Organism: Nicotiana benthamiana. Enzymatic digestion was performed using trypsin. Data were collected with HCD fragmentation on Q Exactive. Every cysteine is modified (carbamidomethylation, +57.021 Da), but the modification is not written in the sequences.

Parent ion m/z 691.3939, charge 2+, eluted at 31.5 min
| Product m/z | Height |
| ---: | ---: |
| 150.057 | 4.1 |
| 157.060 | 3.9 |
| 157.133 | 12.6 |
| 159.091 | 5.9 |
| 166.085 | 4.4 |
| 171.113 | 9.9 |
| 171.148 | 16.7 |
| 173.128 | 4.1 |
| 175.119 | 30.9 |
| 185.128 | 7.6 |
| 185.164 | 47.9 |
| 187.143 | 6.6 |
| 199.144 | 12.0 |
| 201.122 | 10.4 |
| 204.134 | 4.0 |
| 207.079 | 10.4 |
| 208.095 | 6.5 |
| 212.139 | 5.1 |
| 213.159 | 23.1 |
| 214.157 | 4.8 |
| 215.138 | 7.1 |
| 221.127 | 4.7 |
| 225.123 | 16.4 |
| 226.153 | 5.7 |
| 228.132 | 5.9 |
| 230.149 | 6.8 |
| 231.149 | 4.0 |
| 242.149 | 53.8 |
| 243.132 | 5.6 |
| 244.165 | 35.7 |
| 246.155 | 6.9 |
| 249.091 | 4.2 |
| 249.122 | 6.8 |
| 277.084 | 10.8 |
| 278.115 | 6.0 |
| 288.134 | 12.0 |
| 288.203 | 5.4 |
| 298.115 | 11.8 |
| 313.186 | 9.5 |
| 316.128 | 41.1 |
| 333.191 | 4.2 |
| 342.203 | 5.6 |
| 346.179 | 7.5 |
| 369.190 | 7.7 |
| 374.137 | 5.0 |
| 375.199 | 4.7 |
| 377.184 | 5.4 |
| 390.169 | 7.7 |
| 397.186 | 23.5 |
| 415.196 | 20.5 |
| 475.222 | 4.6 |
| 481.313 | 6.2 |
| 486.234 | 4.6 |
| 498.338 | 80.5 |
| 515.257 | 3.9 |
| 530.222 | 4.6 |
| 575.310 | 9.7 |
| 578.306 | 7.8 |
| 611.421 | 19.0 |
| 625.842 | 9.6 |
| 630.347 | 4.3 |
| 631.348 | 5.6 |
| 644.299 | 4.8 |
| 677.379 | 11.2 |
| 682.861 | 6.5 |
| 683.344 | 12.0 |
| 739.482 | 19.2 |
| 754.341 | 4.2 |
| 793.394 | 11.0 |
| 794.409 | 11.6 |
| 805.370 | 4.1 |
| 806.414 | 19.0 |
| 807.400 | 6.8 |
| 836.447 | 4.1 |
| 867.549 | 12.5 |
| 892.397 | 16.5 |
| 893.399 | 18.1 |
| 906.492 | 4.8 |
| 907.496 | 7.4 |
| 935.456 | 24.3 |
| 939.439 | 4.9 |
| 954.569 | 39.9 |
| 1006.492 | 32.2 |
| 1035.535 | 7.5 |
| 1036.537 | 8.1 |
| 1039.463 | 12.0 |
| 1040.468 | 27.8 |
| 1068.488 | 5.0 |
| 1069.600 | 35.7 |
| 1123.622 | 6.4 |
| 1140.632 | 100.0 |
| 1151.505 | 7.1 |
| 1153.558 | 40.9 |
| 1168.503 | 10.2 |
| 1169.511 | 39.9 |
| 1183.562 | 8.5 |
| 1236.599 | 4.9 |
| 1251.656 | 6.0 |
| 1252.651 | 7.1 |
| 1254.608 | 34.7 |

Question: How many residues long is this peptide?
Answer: Peptide length = 12 residues.

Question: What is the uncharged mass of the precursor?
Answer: In daltons, 1380.773, from (m/z − 1.00728) × 2.

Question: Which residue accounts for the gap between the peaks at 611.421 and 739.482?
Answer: The step is 128.061; glutamine (Q) has residue mass 128.059 and matches it.

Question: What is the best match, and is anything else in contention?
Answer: LQADSQQIPLLR [0.99]

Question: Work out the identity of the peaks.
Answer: {"175.119": "y1", "214.157": "a2", "225.123": "b2-NH3", "242.149": "b2", "288.203": "y2", "313.186": "b3", "481.313": "y4-NH3", "498.338": "y4", "611.421": "y5", "625.842": "y11-H2O^2", "739.482": "y6", "754.341": "b7-NH3", "954.569": "y8", "1069.600": "y9", "1140.632": "y10", "1251.656": "y11-NH3", "1252.651": "y11-NH3 M+1"}
Probable second peptide in the scan: VVM[Oxidation]ELYADTVPK [z=2] - b2 199.144, y2 244.165, b3 346.179, b4 475.222, y6 630.347, y8 906.492, y9 1035.535